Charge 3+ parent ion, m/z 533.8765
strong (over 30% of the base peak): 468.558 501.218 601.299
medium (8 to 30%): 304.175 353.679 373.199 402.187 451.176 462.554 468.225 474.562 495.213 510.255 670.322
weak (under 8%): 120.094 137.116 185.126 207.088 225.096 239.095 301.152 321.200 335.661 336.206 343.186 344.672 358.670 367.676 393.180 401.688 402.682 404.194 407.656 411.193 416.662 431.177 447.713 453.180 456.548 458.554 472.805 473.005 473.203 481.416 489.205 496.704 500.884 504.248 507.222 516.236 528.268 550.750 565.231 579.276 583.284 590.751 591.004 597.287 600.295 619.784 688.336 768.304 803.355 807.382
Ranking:
* R(+10.01)HS(+79.97)HSHS(+79.97)PMSTR(+10.01) [probable, 90%]
* R(+10.01)HSHS(+79.97)HS(+79.97)PMSTR(+10.01) [unlikely, 10%]
Elemental formula: C44[13C]12H92N16[15N]8O24P2S | Intensity explained: 40% | Backbone bonds with an ion: 9 of 11 | Organism: Homo sapiens
Matched peaks under the best match: y1 (185.126) | y5^2 (301.152) | b2 (304.175) | y6-98^2 (335.661) | b6-98^2 (367.676) | y3 (373.199) | y7-98^2 (404.194) | b6-18^2 (407.656) | b6^2 (416.662) | y8-98^2 (447.713) | b7-98^2 (451.176) | y7^2 (453.180) | y8^2 (496.704) | prec-98^3 (501.218) | y4 (504.248) | b4-98 (510.255) | y9-98^2 (516.236) | y9^2 (565.231) | y5-18 (583.284) | b5-98 (597.287) | y5 (601.299) | y6-98 (670.322) | y6 (768.304) | y7-98 (807.382)

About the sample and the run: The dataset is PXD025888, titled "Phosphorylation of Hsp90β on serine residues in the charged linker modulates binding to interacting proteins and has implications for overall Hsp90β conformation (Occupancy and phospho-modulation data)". The biological source of the sample is Homo sapiens. Instrument used: Orbitrap Fusion.